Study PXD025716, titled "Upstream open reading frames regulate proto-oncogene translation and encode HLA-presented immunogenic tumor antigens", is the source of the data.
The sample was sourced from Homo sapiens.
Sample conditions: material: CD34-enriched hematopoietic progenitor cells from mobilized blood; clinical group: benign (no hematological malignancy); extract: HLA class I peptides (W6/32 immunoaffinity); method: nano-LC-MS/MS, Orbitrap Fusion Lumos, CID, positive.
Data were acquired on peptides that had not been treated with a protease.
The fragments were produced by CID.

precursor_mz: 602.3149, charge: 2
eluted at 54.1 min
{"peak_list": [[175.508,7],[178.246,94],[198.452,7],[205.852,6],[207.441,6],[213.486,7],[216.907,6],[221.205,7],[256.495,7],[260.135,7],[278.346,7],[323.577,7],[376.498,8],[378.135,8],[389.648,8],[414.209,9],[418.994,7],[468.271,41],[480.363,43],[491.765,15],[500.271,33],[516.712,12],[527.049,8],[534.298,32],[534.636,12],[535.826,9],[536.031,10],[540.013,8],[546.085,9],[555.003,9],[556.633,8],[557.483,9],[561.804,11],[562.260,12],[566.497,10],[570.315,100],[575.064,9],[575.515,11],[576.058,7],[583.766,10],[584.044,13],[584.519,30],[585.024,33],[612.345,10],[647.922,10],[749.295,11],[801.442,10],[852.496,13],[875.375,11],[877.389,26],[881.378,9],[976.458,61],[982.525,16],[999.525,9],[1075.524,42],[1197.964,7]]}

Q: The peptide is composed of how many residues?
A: Residues: 9.

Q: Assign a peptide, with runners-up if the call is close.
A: KVVKFSYM(+15.99)W
Posterior probability: 0.99

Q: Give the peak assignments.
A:
b8(2+): 500.271
precursor-CH4SO(2+): 570.315
y5: 749.295
b7: 852.496
y6: 877.389
y7: 976.458
b8: 999.525
y8: 1075.524

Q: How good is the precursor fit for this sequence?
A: The error is -0.5 ppm relative to the theoretical m/z of 602.3152.

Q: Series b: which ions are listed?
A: b7 and b8.

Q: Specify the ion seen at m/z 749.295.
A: m/z 749.295 is identified as y5, representing the last 5 residues (FSYMW), charge 1+.